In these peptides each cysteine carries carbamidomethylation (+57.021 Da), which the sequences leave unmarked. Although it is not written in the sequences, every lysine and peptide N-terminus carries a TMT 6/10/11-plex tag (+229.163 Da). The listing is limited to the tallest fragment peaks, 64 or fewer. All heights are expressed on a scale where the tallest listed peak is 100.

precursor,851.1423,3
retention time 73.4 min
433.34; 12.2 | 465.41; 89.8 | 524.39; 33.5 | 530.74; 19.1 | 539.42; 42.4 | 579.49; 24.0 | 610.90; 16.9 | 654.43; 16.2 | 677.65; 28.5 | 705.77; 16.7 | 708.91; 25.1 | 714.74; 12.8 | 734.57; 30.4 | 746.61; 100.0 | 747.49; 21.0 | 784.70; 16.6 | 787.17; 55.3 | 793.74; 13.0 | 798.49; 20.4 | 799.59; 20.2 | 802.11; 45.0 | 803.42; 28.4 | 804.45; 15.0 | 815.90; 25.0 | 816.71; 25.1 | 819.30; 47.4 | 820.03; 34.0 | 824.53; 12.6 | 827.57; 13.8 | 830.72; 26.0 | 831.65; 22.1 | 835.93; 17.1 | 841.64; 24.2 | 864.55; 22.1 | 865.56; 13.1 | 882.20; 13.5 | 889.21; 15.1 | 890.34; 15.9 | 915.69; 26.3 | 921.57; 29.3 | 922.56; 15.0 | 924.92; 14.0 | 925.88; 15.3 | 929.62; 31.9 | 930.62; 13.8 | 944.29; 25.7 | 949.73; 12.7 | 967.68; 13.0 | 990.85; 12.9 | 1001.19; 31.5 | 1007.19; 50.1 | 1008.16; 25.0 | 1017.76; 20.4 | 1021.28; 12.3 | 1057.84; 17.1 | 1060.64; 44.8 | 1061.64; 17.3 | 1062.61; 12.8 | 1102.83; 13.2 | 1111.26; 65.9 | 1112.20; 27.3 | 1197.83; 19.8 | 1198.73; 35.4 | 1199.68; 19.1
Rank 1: VKQDMPPVGGYGPIDYK
Confidence: 0.99
Formula: C109[13C]12H190N23[15N]3O31S
Intensity explained: 40%
Observed mass: 2550.405 Da
Order not shown by the fragments: V1-D4, P7-V8, P13-I14, Y16-K17
Ions assigned:
433.34; 12.2 (?) | 465.41; 89.8 (b4++) | 524.39; 33.5 (?) | 530.74; 19.1 (?) | 539.42; 42.4 (y2) | 579.49; 24.0 (b6++) | 610.90; 16.9 (?) | 654.43; 16.2 (y3) | 677.65; 28.5 (b8++) | 705.77; 16.7 (?) | 708.91; 25.1 (?) | 714.74; 12.8 (?) | 734.57; 30.4 (b10++) | 746.61; 100.0 (y12++) | 747.49; 21.0 (?) | 784.70; 16.6 (?) | 787.17; 55.3 (?) | 793.74; 13.0 (?) | 798.49; 20.4 (?) | 799.59; 20.2 (?) | 802.11; 45.0 (?) | 803.42; 28.4 (?) | 804.45; 15.0 (?) | 815.90; 25.0 (b11++) | 816.71; 25.1 (?) | 819.30; 47.4 (?) | 820.03; 34.0 (?) | 824.53; 12.6 (?) | 827.57; 13.8 (?) | 830.72; 26.0 (?) | 831.65; 22.1 (?) | 835.93; 17.1 (?) | 841.64; 24.2 (?) | 864.55; 22.1 (y5) | 865.56; 13.1 (y5 isotope) | 882.20; 13.5 (?) | 889.21; 15.1 (?) | 890.34; 15.9 (?) | 915.69; 26.3 (?) | 921.57; 29.3 (y6) | 922.56; 15.0 (y6 isotope) | 924.92; 14.0 (?) | 925.88; 15.3 (?) | 929.62; 31.9 (b4) | 930.62; 13.8 (b4 isotope) | 944.29; 25.7 (?) | 949.73; 12.7 (b14++) | 967.68; 13.0 (?) | 990.85; 12.9 (?) | 1001.19; 31.5 (?) | 1007.19; 50.1 (b15++) | 1008.16; 25.0 (?) | 1017.76; 20.4 (?) | 1021.28; 12.3 (?) | 1057.84; 17.1 (?) | 1060.64; 44.8 (b5) | 1061.64; 17.3 (b5 isotope) | 1062.61; 12.8 (?) | 1102.83; 13.2 (?) | 1111.26; 65.9 (?) | 1112.20; 27.3 (?) | 1197.83; 19.8 (?) | 1198.73; 35.4 (y9) | 1199.68; 19.1 (y9 isotope)

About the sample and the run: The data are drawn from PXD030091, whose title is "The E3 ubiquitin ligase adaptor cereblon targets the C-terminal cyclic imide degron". Species listed for the study: Homo sapiens and Bos taurus. Conditions of this sample: material: eye lens; extract: tryptic peptides, high-pH reversed-phase fraction; fraction: 4. The digesting enzyme was trypsin. Spectra were acquired by CID fragmentation; the instrument was Orbitrap Fusion Lumos. Fragment masses are of low resolution, good to about 0.5 m/z.